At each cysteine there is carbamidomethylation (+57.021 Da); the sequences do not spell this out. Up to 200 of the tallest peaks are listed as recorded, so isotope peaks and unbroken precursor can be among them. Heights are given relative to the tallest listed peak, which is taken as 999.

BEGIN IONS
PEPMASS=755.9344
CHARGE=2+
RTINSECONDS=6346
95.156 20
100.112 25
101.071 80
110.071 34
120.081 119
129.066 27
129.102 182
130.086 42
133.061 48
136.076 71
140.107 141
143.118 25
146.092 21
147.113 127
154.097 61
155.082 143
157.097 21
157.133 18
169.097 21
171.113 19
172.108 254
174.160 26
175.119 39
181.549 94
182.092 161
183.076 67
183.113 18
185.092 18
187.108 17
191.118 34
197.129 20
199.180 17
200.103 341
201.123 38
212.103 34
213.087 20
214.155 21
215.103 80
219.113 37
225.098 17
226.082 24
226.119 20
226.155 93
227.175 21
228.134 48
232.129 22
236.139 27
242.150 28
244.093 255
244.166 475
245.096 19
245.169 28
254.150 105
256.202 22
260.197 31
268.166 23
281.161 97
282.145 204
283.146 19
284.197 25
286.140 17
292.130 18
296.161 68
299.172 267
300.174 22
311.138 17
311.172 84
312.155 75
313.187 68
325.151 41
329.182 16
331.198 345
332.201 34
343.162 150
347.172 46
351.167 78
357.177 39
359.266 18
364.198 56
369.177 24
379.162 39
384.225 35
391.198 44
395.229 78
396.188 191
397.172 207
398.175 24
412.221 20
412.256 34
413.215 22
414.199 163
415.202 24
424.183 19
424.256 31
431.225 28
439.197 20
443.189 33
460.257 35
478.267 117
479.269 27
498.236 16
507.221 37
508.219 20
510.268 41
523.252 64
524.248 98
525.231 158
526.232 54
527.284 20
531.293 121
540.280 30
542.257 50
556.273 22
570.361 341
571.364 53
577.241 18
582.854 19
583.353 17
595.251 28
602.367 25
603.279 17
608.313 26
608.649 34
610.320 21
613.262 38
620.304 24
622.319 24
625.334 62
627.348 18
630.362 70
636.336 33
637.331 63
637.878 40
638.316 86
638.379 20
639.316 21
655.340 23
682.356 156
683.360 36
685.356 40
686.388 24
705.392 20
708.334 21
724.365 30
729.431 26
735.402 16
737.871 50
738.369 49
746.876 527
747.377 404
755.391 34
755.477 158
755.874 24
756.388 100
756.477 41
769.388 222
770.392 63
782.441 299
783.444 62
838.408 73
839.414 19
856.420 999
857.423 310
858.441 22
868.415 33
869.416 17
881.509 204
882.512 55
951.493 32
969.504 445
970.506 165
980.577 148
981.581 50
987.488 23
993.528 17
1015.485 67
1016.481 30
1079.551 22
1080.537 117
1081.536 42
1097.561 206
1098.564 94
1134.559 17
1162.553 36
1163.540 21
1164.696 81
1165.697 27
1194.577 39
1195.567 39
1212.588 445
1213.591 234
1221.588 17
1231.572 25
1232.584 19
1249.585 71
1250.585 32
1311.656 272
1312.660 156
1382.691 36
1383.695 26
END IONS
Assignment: FAQK[+56.0262]VVPDPNVIK 40%
Neutral mass: 1509.854 Da
Annotated peaks: y1 147.113, y2 260.197, y3 359.266, y5 570.361, y7 782.441, y8 881.509, y9 980.577, y10 1164.696, y10^2 582.854, b2 219.113, b3 347.172, b4 531.293, b5 630.362, b6 729.431, y1-18 129.102, y1-17 130.086, y11-18^2 637.878, a2 191.118, a5 602.367, imm(Q) 101.071, imm(F) 120.081, y5+i 571.364, y10^2+i 583.353, y11-18^2+i 638.379, y7+i 783.444, y8+i 882.512, y9+i 981.581, y10+i 1165.697

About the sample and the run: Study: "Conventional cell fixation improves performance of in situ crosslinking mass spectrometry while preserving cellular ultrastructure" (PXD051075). Species in the dataset: Escherichia coli and Homo sapiens. Sample conditions: strain: A549; material: cells; treatment: no fixation; dose: 1 mM labeling reagent; time: 30 min labeling; medium: Ham's F-12K with 10% FBS. enzyme=trypsin. Instrument = Orbitrap Eclipse; fragmentation = HCD.